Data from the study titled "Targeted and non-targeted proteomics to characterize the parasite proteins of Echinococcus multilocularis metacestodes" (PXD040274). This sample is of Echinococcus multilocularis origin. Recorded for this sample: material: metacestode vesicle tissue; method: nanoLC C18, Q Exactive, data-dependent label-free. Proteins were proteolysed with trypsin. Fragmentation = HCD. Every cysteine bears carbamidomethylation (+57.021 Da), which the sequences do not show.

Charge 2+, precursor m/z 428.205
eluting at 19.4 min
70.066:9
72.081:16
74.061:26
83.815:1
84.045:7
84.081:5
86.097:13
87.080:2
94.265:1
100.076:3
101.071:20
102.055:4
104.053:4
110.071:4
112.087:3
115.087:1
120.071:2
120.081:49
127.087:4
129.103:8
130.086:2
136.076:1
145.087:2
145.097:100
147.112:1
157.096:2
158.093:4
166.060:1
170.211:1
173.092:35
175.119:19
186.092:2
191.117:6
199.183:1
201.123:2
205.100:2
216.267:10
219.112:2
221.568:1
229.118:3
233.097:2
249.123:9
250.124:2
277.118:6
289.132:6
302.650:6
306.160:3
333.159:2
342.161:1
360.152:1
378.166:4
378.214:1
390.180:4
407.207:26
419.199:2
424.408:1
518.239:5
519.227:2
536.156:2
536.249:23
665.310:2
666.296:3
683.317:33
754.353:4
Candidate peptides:
  TAFETMR | secure
PTMs: none; Formula: C36H58N10O12S; Calculated monoisotopic mass: 854.3956 Da; Intensity explained: 75%; Bond coverage: 6 of 6; Source protein: Calpain A (EmuJ_000911200, A0A068Y9K5); Measured neutral mass: 854.395 Da
Peak labels: 175.119 -> y1; 306.160 -> y2; 407.207 -> y3; 536.249 -> y4; 683.317 -> y5; 342.161 -> y5++; 754.353 -> y6; 173.092 -> b2; 158.093 -> y1-NH3; 289.132 -> y2-NH3; 390.180 -> y3-NH3; 518.239 -> y4-H2O; 519.227 -> y4-NH3; 665.310 -> y5-H2O; 666.296 -> y5-NH3; 333.159 -> y5-H2O++; 74.061 -> a1; 145.097 -> a2; 419.199 -> prec-H2O++; 191.117 -> internal AF-CO; 205.100 -> internal TM-CO; 219.112 -> internal AF; 233.097 -> internal TM; 249.123 -> internal FE-CO; 277.118 -> internal FE; 378.166 -> internal FET; 84.045 -> imm. E-H2O; 102.055 -> imm. E; 104.053 -> imm. M; 112.087 -> imm. R-NH3; 120.081 -> imm. F